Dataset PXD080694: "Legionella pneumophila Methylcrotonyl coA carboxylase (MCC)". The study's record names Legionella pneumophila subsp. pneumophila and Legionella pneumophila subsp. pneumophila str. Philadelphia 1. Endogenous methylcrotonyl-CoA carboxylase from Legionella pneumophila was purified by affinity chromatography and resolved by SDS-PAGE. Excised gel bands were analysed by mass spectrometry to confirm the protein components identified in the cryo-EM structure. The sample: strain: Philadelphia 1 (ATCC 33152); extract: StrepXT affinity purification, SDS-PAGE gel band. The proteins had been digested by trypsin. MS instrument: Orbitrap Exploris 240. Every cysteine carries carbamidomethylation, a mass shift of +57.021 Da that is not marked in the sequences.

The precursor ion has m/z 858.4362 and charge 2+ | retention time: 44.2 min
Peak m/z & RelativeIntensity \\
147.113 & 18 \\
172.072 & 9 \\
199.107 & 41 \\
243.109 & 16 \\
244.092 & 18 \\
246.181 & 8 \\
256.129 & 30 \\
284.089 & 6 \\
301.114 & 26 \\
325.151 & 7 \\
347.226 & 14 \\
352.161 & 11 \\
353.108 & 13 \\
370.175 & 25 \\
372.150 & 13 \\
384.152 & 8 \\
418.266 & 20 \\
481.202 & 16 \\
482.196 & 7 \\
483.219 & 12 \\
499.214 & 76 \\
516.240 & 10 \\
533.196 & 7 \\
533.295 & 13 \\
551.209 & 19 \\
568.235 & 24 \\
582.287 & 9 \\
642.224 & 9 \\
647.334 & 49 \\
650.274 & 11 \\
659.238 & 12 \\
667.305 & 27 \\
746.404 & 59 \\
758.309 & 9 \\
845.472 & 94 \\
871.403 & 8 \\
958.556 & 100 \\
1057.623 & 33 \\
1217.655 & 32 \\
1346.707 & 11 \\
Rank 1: [+27.9949]-VAGNECVIVVNDATVK (0.85)
PTMs: formylation on the N-terminus; Formula: C72H122N20O26S; Error: +1.1 ppm; Matched intensity: 83%; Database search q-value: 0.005; From protein: Propionyl CoA carboxylase beta subunit (lpg1827, Q5ZUH1); Organism: Legionella pneumophila; Observed mass: 1714.858 Da; Residues the ladder does not order: V1-A2
Fragment matches: y1 (147.113) | y2 (246.181) | y3 (347.226) | y4 (418.266) | y5 (533.295) | y6 (647.334) | y7 (746.404) | y8 (845.472) | y9 (958.556) | y10 (1057.623) | y11 (1217.655) | y12 (1346.707) | b2 (199.107) | b3 (256.129) | b4 (370.175) | b5 (499.214) | b6 (659.238) | b7 (758.309) | b8 (871.403) | b4-H2O (352.161) | b5-H2O (481.202) | b6-NH3 (642.224) | int GN (172.072) | int AGN (243.109) | int NE (244.092) | int GNE (301.114) | int AGNE (372.150)